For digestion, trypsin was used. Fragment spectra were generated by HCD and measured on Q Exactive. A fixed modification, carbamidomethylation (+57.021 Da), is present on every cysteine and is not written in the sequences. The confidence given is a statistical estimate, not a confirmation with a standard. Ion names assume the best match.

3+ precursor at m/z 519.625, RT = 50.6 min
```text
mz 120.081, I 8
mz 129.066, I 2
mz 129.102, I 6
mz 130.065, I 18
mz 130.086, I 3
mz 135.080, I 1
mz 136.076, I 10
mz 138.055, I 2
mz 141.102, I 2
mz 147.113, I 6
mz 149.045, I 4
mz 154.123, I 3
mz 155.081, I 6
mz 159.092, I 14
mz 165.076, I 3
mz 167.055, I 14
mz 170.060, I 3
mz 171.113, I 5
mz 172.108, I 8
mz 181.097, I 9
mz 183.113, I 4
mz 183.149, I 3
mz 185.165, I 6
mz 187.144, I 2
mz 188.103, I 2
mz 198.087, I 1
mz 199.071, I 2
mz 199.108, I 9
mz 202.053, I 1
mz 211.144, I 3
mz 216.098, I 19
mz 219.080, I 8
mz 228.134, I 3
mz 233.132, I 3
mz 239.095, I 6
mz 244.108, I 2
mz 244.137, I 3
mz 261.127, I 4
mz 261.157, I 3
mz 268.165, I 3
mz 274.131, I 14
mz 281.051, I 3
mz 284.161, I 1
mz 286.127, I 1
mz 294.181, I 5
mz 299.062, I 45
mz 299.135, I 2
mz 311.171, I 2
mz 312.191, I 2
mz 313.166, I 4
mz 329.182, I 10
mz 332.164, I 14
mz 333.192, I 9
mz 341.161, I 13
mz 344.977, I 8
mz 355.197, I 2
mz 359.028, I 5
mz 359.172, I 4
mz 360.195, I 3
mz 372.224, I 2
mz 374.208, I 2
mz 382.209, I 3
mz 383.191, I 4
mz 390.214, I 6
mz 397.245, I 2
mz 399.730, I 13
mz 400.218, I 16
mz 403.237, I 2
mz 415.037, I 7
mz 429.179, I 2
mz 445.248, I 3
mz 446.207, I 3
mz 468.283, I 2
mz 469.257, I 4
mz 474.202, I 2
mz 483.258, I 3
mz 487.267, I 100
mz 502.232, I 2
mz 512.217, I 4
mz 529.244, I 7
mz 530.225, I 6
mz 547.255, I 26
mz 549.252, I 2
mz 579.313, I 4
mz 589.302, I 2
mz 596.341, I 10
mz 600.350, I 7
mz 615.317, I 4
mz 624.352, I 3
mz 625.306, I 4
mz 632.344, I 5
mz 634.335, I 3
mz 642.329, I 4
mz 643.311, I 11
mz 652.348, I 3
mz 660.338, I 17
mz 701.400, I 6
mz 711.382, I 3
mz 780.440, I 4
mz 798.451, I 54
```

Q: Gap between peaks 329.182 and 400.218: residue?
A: Difference 71.036, in line with alanine (A) (residue mass 71.037).

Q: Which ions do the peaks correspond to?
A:
147.11 y1
333.19 y2
390.21 y3
487.27 y4
244.14 y4 2+
600.35 y5
701.40 y6
798.45 y7
399.73 y7 2+
216.10 b2
329.18 b3
400.22 b4
547.26 b5
660.34 b6
129.10 y1-H2O
130.09 y1-NH3
469.26 y4-H2O
780.44 y7-H2O
198.09 b2-H2O
199.07 b2-NH3
311.17 b3-H2O
382.21 b4-H2O
383.19 b4-NH3
483.26 b5-CH4SO
529.24 b5-H2O
530.23 b5-NH3
596.34 b6-CH4SO
642.33 b6-H2O
643.31 b6-NH3
188.10 a2
372.22 a4
632.34 a6
155.08 int. PG
171.11 int. PT-CO
181.10 int. PT-H2O
183.15 int. IP-CO
199.11 int. PT
211.14 int. IP
219.08 int. AM(+15.99)
228.13 int. NL
233.13 int. M(+15.99)L-CO
244.11 int. GW
261.13 int. M(+15.99)L
268.17 int. IPG
294.18 int. PTI-H2O
312.19 int. PTI
332.16 int. LAM(+15.99)
341.16 int. PGW
360.20 int. M(+15.99)LV
445.25 int. LAM(+15.99)L
446.21 int. NLAM(+15.99)
652.35 int. PTIPGW
159.09 imm. W

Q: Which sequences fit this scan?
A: TNLAM(+15.99)LVPTIPGWK - confident

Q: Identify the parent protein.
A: Phosphoenolpyruvate carboxykinase [GTP] (pckG, L7VR03, Thermoclostridium stercorarium), residues 271 to 284.

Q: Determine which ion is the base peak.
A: The ion y4 accounts for m/z 487.267: the last 4 residues (PGWK), charge 1+.

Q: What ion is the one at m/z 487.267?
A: m/z 487.267 is due to y4, that is, the last 4 residues (PGWK), charge 1+.